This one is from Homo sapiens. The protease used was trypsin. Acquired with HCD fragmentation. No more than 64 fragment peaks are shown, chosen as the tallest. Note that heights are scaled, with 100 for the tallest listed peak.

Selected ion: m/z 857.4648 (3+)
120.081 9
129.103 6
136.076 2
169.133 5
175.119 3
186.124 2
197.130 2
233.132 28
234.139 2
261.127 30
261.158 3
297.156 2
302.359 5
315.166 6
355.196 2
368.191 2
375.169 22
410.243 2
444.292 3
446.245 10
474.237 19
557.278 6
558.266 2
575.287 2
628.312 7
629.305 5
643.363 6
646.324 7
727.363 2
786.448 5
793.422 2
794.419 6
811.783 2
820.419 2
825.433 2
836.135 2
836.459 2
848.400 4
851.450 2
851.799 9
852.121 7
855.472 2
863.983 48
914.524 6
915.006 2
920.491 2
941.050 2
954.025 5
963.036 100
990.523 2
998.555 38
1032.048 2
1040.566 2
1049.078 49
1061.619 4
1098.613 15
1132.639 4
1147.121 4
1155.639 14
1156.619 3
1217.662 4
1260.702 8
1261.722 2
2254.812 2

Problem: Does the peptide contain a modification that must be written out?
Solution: Yes. Reportable: oxidation on M1.

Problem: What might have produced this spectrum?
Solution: M(ox)LNVTAPTPQQLQAFKNEVGVLR
Match confidence: confident, 99%
Alternatives: n/a

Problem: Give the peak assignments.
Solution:
- 175.119: y(1)
- 444.292: y(4)
- 786.448: y(7)
- 1061.619: y(9)
- 1132.639: y(10)
- 1260.702: y(11)
- 863.983: y(15)++
- 963.036: y(17)++
- 998.555: y(18)++
- 1049.078: y(19)++
- 1098.613: y(20)++
- 1155.639: y(21)++
- 261.127: b(2)
- 375.169: b(3)
- 474.237: b(4)
- 575.287: b(5)
- 646.324: b(6)
- 855.472: y(15)-NH3++
- 954.025: y(17)-H2O++
- 1040.566: y(19)-NH3++
- 1147.121: y(21)-NH3++
- 197.130: b(2)-CH4SO
- 410.243: b(4)-CH4SO
- 557.278: b(5)-H2O
- 558.266: b(5)-NH3
- 628.312: b(6)-H2O
- 629.305: b(6)-NH3
- 233.132: a(2)
- 446.245: a(4)
- 836.135: p-CH4SO+++
- 297.156: int(NVT-H2O)
- 315.166: int(NVT)
- 120.081: imm(F)

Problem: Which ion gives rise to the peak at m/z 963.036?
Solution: It is y(17)++ at m/z 963.036: the last 17 residues (PTPQQLQAFKNEVGVLR), charge 2+.

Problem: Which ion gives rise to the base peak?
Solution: The ion observed at m/z 963.036 is y(17)++. It represents the last 17 residues (PTPQQLQAFKNEVGVLR), charge 2+.

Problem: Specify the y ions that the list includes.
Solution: y1, y4, y7, y9, y10, y11, y15, y17, y18, y19, y20 and y21.